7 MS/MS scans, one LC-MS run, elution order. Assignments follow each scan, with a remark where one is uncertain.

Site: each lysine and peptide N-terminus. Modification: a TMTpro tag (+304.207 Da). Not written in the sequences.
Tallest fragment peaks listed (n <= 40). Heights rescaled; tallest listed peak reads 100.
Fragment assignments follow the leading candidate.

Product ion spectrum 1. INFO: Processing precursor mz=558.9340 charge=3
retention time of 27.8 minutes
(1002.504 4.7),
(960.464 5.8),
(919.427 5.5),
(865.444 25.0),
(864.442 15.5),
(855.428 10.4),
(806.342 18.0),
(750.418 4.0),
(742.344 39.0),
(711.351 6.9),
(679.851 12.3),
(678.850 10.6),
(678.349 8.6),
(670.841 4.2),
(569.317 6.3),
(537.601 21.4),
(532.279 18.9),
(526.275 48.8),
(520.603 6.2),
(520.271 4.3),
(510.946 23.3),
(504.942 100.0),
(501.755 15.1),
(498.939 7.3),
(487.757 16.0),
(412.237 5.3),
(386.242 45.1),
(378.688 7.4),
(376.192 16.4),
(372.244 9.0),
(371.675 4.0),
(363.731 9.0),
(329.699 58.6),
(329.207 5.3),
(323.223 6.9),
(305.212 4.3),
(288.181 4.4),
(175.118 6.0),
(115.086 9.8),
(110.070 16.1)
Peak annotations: 329.699 b_3-H3PO4++; 526.275 p-H3PO4+++; 386.242 b_4-H3PO4++; 742.344 y_7-CH4SO; 537.601 p-CH4SO+++; 806.342 y_7; 376.192 y_3; 855.428 y_8-CH4SO; 378.688 b_3++; 175.118 y_1; 919.427 y_8; 288.181 b_2++; 305.212 cleaved tag
Proposed sequence: RNT[+79.9663]LPAM[+15.9949]DNSR
Assignment confidence: very high, 99%
Share of listed intensity explained: 44%

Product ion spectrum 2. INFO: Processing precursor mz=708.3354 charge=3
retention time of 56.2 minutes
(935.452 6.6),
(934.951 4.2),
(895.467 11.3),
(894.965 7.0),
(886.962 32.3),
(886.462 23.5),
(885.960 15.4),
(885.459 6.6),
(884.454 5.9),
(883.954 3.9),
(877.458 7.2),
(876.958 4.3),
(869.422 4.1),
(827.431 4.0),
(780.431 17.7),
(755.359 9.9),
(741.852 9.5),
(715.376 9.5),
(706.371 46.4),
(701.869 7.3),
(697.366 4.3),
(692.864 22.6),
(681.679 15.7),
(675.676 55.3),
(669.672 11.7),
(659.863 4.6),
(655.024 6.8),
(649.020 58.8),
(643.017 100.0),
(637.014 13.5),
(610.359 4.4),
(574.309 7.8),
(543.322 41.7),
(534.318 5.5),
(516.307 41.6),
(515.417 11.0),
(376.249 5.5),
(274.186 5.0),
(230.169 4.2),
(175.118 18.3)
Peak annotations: 675.676 p-H3PO4+++; 706.371 y_13-H3PO4++; 543.322 y_5; 516.307 b_3-H3PO4; 175.118 y_1; 780.431 y_8-H3PO4; 755.359 y_13++; 741.852 b_11-H3PO4++; 574.309 b_8-H3PO4++; 376.249 b_1; 274.186 y_2
Proposed sequence: AAS[+79.9663]PYSQRPAS[+79.9663]PTAVR
Assignment confidence: high, 90%
Share of listed intensity explained: 38%

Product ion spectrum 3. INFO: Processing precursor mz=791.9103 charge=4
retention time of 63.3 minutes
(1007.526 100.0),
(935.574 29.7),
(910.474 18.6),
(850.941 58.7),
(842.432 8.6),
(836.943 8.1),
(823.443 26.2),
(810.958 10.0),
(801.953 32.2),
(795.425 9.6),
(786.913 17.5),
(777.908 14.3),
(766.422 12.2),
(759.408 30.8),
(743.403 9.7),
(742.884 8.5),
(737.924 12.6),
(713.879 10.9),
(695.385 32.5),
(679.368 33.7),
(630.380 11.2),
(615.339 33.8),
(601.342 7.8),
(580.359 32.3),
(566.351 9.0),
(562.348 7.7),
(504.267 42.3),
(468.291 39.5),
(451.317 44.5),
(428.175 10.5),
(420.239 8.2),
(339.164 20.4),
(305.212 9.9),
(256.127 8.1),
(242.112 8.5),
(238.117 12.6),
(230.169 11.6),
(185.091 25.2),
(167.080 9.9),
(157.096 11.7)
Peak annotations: 1007.526 y_7; 850.941 b_9++; 451.317 y_1; 504.267 y_7++; 468.291 b_3-H3PO4++; 615.339 b_5++; 679.368 b_6++; 695.385 y_3; 580.359 y_2; 801.953 b_9-H3PO4++; 935.574 b_3-H3PO4; 823.443 y_5; 185.091 int(PS); 910.474 y_6; 786.913 b_8++; 777.908 b_8-H2O++; 238.117 int(PSA-H2O); 737.924 b_8-H3PO4++; 766.422 y_4; 157.096 int(PS-CO); 630.380 b_6-H3PO4++; 713.879 b_7-H2O++; 428.175 int(PSGAD); 305.212 cleaved tag; 167.080 int(PS-H2O); 566.351 b_5-H3PO4++; 842.432 b_9-NH3++; 242.112 int(PSG); 420.239 b_1; 256.127 int(PSA); 562.348 y_2-H2O
Proposed sequence: DKT[+79.9663]PVQSQQPSATTPSGADEK
Assignment confidence: very high, 99%
Share of listed intensity explained: 86%

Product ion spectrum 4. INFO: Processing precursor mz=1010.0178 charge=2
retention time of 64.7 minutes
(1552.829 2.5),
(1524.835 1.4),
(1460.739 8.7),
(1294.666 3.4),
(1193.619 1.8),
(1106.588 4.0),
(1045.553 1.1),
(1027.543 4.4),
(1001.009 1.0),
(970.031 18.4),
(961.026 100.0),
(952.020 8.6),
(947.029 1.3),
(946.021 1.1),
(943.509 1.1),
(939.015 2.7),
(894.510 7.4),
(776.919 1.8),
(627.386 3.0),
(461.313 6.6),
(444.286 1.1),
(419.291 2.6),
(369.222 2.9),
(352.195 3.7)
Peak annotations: 961.026 p-H3PO4++; 1460.739 y_14-H3PO4; 894.510 y_8; 461.313 b_1; 1027.543 b_7-H3PO4; 1106.588 y_10; 352.195 y_3-NH3; 1294.666 y_12; 627.386 b_3-H3PO4; 369.222 y_3; 1552.829 b_12-H3PO4; 776.919 b_12-H3PO4++; 1193.619 y_11; 1001.009 p-H2O++
Proposed sequence: RPS[+79.9663]TSPDVLQGQPPR
Assignment confidence: high, 90%
Share of listed intensity explained: 79%

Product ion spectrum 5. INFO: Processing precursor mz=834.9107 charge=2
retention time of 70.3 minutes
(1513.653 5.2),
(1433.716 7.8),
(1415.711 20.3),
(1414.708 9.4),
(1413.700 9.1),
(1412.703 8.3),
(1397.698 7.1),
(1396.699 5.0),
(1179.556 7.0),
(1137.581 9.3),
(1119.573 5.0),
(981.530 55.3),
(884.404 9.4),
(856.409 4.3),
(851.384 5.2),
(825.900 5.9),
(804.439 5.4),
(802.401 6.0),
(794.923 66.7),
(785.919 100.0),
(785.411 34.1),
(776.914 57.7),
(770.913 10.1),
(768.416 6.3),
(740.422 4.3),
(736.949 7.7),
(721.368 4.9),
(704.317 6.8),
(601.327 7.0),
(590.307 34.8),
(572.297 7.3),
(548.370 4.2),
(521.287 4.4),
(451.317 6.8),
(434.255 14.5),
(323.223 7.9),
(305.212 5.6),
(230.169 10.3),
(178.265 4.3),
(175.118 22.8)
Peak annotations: 785.919 p-H3PO4++; 981.530 y_9; 590.307 b_3-H3PO4; 785.411 y_7; 175.118 y_1; 434.255 b_1; 884.404 b_5; 1137.581 y_11-H3PO4; 601.327 y_5; 825.900 p-H2O++; 305.212 cleaved tag; 521.287 b_2; 856.409 a_5
Proposed sequence: ESS[+79.9663]PVPSPTLDR
Assignment confidence: very high, 99%
Share of listed intensity explained: 50%

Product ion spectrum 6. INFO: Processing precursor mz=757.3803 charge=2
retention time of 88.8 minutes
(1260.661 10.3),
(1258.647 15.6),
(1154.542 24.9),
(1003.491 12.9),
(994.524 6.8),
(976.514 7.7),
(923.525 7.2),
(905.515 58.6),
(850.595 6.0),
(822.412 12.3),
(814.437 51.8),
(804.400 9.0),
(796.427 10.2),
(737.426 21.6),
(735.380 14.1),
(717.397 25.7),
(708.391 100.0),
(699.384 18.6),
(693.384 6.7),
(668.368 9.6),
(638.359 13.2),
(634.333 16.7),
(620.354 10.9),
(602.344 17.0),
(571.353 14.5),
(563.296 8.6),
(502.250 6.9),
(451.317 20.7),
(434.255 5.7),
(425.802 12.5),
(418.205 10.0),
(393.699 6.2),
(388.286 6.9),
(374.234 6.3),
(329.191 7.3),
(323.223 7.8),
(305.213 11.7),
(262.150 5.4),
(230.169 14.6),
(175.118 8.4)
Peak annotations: 708.391 p-H3PO4++; 814.437 y_8; 717.397 y_7; 699.384 y_7-H2O; 602.344 b_3-H3PO4; 305.213 cleaved tag; 796.427 y_8-H2O; 175.118 y_1; 329.191 y_3
Proposed sequence: IS[+79.9663]DPLTSSPGR
Assignment confidence: low, 60%

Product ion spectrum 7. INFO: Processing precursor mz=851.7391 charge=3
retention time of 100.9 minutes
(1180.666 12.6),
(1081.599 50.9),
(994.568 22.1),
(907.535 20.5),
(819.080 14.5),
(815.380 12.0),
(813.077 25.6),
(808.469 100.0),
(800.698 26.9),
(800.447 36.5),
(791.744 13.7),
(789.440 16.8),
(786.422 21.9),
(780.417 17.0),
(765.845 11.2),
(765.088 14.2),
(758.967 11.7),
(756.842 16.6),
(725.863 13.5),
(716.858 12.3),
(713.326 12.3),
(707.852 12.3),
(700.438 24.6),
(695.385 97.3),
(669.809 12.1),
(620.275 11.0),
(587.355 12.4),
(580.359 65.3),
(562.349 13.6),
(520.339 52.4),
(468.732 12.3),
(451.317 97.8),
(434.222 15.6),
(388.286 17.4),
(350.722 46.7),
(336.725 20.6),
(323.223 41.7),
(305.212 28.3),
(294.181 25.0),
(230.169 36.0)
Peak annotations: 808.469 y_4; 451.317 y_1; 695.385 y_3; 580.359 y_2; 1081.599 y_7; 350.722 b_4-H3PO4++; 305.212 cleaved tag; 294.181 b_3-H3PO4++; 700.438 b_4-H3PO4; 994.568 y_6; 907.535 y_5; 434.222 b_5-H3PO4++; 819.080 p-H3PO4+++; 562.349 y_2-H2O; 1180.666 y_8; 587.355 b_3-H3PO4
Proposed sequence: RGS[+79.9663]IS[+79.9663]SM[+15.9949]SSVSSVLDEK
Assignment confidence: moderate, 80%
Next best: RGS[+79.9663]ISSM[+15.9949]SS[+79.9663]VSSVLDEK (very low, 5%); RGS[+79.9663]ISSM[+15.9949]S[+79.9663]SVSSVLDEK (very low, 5%); RGS[+79.9663]ISS[+79.9663]M[+15.9949]SSVSSVLDEK (very low, 5%)
Positional isomers that this scan does not fully resolve.

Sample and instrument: Conditions of this sample: fraction: 5. Enzymatic digestion was performed using trypsin. Fragmented using HCD.